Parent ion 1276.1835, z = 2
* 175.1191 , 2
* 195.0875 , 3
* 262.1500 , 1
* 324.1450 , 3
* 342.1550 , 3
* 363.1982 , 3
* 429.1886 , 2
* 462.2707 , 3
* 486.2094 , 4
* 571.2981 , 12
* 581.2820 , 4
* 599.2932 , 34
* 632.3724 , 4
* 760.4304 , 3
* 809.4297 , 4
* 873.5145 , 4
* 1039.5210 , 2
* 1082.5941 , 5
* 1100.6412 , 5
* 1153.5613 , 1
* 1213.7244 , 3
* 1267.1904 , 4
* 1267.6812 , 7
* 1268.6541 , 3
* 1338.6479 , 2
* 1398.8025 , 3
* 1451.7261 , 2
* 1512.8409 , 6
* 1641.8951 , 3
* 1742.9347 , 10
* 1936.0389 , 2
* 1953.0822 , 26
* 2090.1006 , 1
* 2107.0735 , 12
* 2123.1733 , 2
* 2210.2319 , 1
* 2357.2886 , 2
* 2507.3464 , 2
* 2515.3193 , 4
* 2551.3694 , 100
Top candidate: HGFSGIPITENGQLGGILQGIVTSR [very high, 99%]
Mods: none; Molecular formula: C112H183N33O35; Error: -1.2 ppm; Backbone bonds with an ion: 18 of 24; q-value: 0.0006; Protein match: Inosine-5'-monophosphate dehydrogenase (NEMVEDRAFT_v1g177384, A7RG06); Residues: 137-161; Protein's organism: Nematostella vectensis; Residues whose order the peaks leave open: H1-G2, P7-I8, G12-Q13, G15-I17, G20-I21
Annotated peaks: 175.12 y1, 262.15 y2, 363.20 y3, 462.27 y4, 632.37 y6, 760.43 y7, 873.51 y8, 1100.64 y11, 1213.72 y12, 1398.80 y14, 1512.84 y15, 1641.90 y16, 1742.93 y17, 1953.08 y19, 2123.17 y21, 2357.29 y23, 195.09 b2, 342.16 b3, 429.19 b4, 486.21 b5, 599.29 b6, 809.43 b8, 1039.52 b10, 1153.56 b11, 1338.65 b13, 1451.73 b14, 2090.10 b21, 1936.04 y19-NH3, 324.15 b3-H2O, 581.28 b6-H2O, 571.30 a6, 1267.68 parent-NH3²⁺, 2551.37 parent

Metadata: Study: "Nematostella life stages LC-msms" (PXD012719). Derived from Nematostella vectensis. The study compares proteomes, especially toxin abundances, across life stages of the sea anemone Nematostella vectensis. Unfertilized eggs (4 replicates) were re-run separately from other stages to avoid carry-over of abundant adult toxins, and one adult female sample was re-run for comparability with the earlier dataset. Digestion of the proteins employed trypsin. Note that the instrument was Q Exactive. Where isotope peaks gave a fragment's charge, it was converted to its singly charged m/z.